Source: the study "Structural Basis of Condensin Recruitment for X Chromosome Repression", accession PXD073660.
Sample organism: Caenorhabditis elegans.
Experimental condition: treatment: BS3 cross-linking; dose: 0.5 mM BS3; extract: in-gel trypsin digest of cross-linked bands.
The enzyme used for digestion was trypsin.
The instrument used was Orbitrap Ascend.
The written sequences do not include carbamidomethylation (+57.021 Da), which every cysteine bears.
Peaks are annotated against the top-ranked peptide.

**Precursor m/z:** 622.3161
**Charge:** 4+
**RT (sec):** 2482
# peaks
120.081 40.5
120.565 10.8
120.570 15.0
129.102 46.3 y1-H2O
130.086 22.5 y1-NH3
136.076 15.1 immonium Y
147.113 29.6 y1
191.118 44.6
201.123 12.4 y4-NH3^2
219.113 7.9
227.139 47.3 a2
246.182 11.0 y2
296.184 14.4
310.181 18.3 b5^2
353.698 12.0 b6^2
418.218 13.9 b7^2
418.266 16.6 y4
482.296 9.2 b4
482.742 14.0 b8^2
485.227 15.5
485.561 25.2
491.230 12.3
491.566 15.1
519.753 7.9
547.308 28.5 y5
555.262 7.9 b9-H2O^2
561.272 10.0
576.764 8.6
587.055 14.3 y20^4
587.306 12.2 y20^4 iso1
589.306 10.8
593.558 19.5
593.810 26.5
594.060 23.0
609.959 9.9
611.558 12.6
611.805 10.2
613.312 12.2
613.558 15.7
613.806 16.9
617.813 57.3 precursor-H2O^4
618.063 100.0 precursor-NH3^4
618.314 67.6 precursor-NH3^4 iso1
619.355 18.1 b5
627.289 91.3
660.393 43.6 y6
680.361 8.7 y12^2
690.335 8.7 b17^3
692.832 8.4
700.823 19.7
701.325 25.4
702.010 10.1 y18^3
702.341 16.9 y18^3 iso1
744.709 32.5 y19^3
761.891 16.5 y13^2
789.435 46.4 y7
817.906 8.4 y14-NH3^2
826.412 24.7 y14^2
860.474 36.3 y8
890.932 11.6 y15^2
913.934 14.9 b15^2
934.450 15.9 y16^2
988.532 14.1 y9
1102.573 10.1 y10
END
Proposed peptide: [Delta:H(2)C(2)]-DLKVHSEEYEKNQAEIEATVK, probability 0.75
Precursor neutral mass: 2485.235 Da